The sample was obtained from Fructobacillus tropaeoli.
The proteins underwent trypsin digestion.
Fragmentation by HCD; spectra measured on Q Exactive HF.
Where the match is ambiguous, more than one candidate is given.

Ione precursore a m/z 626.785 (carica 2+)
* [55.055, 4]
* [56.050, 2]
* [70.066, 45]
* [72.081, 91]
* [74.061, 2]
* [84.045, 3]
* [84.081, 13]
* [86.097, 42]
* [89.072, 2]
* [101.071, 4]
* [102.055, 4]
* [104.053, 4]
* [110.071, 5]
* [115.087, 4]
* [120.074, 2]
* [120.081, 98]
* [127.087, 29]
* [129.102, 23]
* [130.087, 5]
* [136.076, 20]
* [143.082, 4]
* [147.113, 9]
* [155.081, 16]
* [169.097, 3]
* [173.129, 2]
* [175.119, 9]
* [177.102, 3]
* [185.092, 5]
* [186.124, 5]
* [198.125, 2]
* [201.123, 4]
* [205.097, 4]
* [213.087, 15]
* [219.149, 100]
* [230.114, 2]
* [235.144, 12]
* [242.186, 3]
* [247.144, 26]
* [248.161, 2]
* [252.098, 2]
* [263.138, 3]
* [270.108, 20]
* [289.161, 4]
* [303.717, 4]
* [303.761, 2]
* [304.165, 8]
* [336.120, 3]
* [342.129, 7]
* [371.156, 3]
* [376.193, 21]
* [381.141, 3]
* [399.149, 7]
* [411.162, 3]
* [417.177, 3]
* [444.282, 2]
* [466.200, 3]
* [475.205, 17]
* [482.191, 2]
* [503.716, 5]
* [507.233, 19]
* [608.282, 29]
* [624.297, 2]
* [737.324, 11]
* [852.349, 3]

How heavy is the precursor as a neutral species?
1251.555 Da [(m/z − 1.00728) × 2].

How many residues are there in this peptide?
Peptide length = 11 residues.

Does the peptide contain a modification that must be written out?
No modification to report.

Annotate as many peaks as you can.
175.119 → y_1
289.161 → y_2
376.193 → y_3
507.233 → y_4
608.282 → y_5
737.324 → y_6
852.349 → y_7
475.205 → y_8^2
503.716 → y_9^2
247.144 → b_2
304.165 → b_3
466.200 → y_8-H2O^2
219.149 → a_2
127.087 → int. GP-CO
155.081 → int. GP
177.102 → int. FG-CO
185.092 → int. PD-CO
205.097 → int. FG
213.087 → int. PD
270.108 → int. GPD
342.129 → int. PDE
399.149 → int. GPDE
417.177 → int. FGPD
70.066 → immonium P
72.081 → immonium V
74.061 → immonium T
84.045 → immonium E-H2O
102.055 → immonium E
104.053 → immonium M
120.081 → immonium F

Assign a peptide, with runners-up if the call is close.
VFGPDETMSNR (99%)

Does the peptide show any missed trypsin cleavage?
None.

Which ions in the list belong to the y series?
y1, y2, y3, y4, y5, y6, y7, y8 and y9.

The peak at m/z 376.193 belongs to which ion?
mz=376.193; ion=y_3; description=the last 3 residues (SNR), charge 1+